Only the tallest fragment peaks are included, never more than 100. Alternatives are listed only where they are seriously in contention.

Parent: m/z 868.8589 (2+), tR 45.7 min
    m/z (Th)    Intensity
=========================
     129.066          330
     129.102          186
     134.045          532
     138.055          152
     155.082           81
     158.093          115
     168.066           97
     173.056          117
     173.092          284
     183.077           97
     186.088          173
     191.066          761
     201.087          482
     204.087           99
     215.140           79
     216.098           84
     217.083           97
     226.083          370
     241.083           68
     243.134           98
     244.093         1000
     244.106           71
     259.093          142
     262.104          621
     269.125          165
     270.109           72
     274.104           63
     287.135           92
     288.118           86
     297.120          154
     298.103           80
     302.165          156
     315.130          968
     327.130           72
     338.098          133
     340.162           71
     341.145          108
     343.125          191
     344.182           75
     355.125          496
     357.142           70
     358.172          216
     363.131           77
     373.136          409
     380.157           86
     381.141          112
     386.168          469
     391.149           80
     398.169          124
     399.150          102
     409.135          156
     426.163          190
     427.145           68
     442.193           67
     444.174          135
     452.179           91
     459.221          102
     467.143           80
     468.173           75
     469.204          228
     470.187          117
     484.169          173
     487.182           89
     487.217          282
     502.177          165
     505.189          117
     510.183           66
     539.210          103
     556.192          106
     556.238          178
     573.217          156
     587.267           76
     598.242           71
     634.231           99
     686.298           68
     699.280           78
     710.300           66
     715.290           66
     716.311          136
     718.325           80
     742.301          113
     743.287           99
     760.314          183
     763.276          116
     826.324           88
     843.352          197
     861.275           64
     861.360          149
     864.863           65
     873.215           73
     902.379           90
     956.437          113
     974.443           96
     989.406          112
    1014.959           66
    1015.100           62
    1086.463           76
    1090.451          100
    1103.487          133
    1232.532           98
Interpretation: AENATSGETLEENEAGD
Conf.: 99%
Alternatives: none close
Modified residues: none; Elemental formula: C67H105N19O35; Calculated mass: 1735.7020 Da; Precursor mass error: +0.7 ppm; Share of listed intensity explained: 64%; Bond coverage: 13 of 16; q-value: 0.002; Source protein: Proliferation-associated protein 2G4 (PA2G4, Q9UQ80); Organism: Homo sapiens; Observed mass: 1735.703 Da
Marked peaks: 129.07 [int(AG)], 134.05 [y1], 158.09 [int(NA-CO)], 173.06 [y2-H2O], 173.09 [a2], 183.08 [b2-H2O], 186.09 [int(NA)], 191.07 [y2], 201.09 [b2], 215.14 [int(TL)], 241.08 [int(EE-H2O)], 243.13 [int(LE)], 244.09 [y3-H2O], 259.09 [int(EE)], 262.10 [y3], 270.11 [int(GET-H2O)], 274.10 [int(SGE)], 287.14 [a3], 288.12 [int(GET)], 297.12 [b3-H2O], 298.10 [b3-NH3], 315.13 [b3], 344.18 [int(ETL)], 358.17 [a4], 373.14 [y4-H2O], 386.17 [b4], 391.15 [y4], 444.17 [int(ENEA)], 459.22 [a5], 469.20 [b5-H2O], 470.19 [b5-NH3], 487.18 [y5-H2O], 487.22 [b5], 502.18 [int(EENE)], 505.19 [y5], 556.24 [b6-H2O], 634.23 [y6], 742.30 [b8-H2O], 743.29 [b8-NH3], 760.31 [b8], 763.28 [y7], 843.35 [b9-H2O], 861.36 [b9], 956.44 [b10-H2O], 974.44 [b10], 1086.46 [b11-NH3], 1103.49 [b11], 1232.53 [b12]

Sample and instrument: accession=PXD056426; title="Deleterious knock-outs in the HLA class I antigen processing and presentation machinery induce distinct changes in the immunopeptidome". Sample source (organism): Homo sapiens. The sample: strain: HAP1; material: cultured cells; extract: HLA class I immunopeptides (W6/32 immunoprecipitation). No digest: the peptides were measured without adding a protease. MS/MS on Q Exactive HF, fragmentation by HCD.